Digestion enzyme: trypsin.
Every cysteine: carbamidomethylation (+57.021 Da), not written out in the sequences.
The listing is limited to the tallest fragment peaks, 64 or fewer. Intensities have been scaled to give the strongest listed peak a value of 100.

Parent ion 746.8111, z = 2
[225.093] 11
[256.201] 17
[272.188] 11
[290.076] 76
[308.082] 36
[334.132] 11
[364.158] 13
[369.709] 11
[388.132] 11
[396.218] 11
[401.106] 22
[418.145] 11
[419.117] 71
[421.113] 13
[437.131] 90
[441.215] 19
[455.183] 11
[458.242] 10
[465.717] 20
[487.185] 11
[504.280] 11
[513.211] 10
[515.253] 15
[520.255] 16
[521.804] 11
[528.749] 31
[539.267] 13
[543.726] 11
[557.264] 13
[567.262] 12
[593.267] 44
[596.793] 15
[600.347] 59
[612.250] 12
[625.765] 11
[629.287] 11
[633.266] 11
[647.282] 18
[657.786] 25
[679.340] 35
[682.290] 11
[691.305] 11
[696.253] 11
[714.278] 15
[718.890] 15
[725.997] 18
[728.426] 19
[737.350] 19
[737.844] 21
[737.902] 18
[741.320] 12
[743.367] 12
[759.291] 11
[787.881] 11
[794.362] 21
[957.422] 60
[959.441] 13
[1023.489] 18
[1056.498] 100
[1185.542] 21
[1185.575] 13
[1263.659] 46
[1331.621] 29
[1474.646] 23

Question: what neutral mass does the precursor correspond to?
Using (m/z − 1.00728) × 2, the mass is 1491.608 Da.

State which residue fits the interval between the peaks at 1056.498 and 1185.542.
Subtraction gives 129.044, which matches the residue mass of glutamate (E) (129.043).

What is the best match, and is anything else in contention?
GLEEHLDYVEEC - 99%

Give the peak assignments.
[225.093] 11 ?
[256.201] 17 ?
[272.188] 11 ?
[290.076] 76 y2-H2O
[308.082] 36 ?
[334.132] 11 ?
[364.158] 13 ?
[369.709] 11 ?
[388.132] 11 ?
[396.218] 11 ?
[401.106] 22 ?
[418.145] 11 ?
[419.117] 71 y3-H2O
[421.113] 13 ?
[437.131] 90 y3
[441.215] 19 ?
[455.183] 11 ?
[458.242] 10 ?
[465.717] 20 ?
[487.185] 11 ?
[504.280] 11 ?
[513.211] 10 ?
[515.253] 15 ?
[520.255] 16 ?
[521.804] 11 ?
[528.749] 31 b9++
[539.267] 13 ?
[543.726] 11 ?
[557.264] 13 ?
[567.262] 12 ?
[593.267] 44 b10++
[596.793] 15 ?
[600.347] 59 ?
[612.250] 12 ?
[625.765] 11 ?
[629.287] 11 ?
[633.266] 11 ?
[647.282] 18 ?
[657.786] 25 b11++
[679.340] 35 b6
[682.290] 11 ?
[691.305] 11 ?
[696.253] 11 ?
[714.278] 15 ?
[718.890] 15 ?
[725.997] 18 ?
[728.426] 19 ?
[737.350] 19 ?
[737.844] 21 ?
[737.902] 18 ?
[741.320] 12 ?
[743.367] 12 ?
[759.291] 11 ?
[787.881] 11 ?
[794.362] 21 b7
[957.422] 60 b8
[959.441] 13 ?
[1023.489] 18 ?
[1056.498] 100 b9
[1185.542] 21 b10
[1185.575] 13 ?
[1263.659] 46 ?
[1331.621] 29 ?
[1474.646] 23 ?